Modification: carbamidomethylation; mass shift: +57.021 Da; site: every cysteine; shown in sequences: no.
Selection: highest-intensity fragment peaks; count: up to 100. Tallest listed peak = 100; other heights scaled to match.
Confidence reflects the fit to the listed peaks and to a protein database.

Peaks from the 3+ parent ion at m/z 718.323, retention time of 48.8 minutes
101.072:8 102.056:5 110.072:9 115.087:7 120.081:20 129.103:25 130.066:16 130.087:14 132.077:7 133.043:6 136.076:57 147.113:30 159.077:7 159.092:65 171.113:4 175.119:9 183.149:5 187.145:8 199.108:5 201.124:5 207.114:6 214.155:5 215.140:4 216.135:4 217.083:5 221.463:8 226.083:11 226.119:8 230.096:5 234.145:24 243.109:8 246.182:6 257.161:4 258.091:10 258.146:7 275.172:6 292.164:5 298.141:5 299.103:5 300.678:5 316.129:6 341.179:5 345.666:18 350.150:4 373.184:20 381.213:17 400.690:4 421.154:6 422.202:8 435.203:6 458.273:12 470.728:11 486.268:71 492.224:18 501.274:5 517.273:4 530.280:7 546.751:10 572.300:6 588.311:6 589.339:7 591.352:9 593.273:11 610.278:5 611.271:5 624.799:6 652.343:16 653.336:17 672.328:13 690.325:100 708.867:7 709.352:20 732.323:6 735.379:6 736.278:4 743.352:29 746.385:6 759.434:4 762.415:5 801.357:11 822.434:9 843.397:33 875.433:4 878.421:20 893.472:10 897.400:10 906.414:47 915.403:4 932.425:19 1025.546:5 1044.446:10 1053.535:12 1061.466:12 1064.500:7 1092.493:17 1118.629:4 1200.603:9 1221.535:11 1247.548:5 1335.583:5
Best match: RSEIPCYWENQPTGCQK
Confidence in the match: near certain
Could also be: none
Mods: only the fixed ones | Formula: C91H137N27O30S2 | Theoretical neutral mass: 2151.9466 Da | Cleavages seen: 14 of 16
Fragment matches:
147.113 y1
275.172 y2
435.203 y3
492.224 y4
593.273 y5
690.325 y6
345.666 y6++
932.425 y8
1061.466 y9
1247.548 y10
373.184 b3
486.268 b4
292.164 b5++
743.352 b6
906.414 b7
1092.493 b8
546.751 b8++
1221.535 b9
611.271 b9++
1335.583 b10
732.323 b11++
129.103 y1-H2O
130.087 y1-NH3
257.161 y2-H2O
258.146 y2-NH3
801.357 y7-NH3
400.690 y7-H2O++
915.403 y8-NH3
1044.446 y9-NH3
458.273 a4
878.421 a7
1064.500 a8
159.077 int(TG)
171.113 int(PT-CO)
199.108 int(PT)
217.083 int(SE)
226.119 int(QP)
230.096 int(PC-CO)
243.109 int(NQ)
258.091 int(PC)
316.129 int(WE)
350.150 int(YW)
421.154 int(PCY)
736.278 int(PCYWE)
101.072 immonium Q
102.056 immonium E
133.043 immonium C(cam)
136.076 immonium Y
159.092 immonium W

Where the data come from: The sample under study is from Homo sapiens. Recorded for this sample: material: bladder tissue; method: LC-MS/MS, Q Exactive HF. Protease: trypsin. Tandem mass spectra were obtained by HCD.